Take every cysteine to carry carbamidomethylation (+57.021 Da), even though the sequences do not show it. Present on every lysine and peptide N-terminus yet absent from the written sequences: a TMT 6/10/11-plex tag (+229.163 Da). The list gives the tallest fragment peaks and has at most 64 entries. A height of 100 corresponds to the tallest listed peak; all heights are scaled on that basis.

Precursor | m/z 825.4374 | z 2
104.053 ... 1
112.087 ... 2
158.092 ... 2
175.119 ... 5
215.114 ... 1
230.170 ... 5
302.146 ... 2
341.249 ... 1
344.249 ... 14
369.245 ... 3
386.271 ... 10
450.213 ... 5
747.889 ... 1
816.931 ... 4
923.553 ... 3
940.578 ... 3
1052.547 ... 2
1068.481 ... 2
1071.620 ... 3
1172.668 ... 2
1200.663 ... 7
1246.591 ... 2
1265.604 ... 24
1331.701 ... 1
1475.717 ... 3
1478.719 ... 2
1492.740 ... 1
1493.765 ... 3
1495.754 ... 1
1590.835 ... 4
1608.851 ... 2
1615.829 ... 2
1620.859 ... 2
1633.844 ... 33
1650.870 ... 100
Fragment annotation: 175.119 = y1 +R, 450.213 = y4 +MSG, 1068.481 = y10, 386.271 = b1 +R, 940.578 = b7, 1071.620 = b8 +M, 1200.663 = b9 +E, 1331.701 = b10 +M, 158.092 = y1-NH3, 215.114 = y2-NH3, 302.146 = y3-NH3, 1246.591 = y12-H2O, 923.553 = b7-NH3, 1172.668 = a9, 816.931 = p-NH3++, 104.053 = Imm-M, 112.087 = Imm-R-NH3, 230.170 = whole tag
Putative IDs: {"RPVSSIAMEMSGR": "high, 99%"}
Molecular formula: C65[13C]4H121N20[15N]O21S2
Mass error: +0.6 ppm
Share of listed intensity explained: 23%
Bonds covered: 7 of 12
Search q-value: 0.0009
Protein's organism: Homo sapiens
Residues the ladder does not order: P2-V3, S4-A7, S11-G12

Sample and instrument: This sample is of Homo sapiens origin. Sample conditions: material: esophageal biopsy; multiplexed: Barrett's esophagus, paired adjacent normal and non-Barrett's control biopsies. The peptides come from proteins digested with trypsin. Instrument = Q Exactive HF-X. Multiply charged fragments may be listed at their singly charged m/z, since the data were charge-deconvoluted.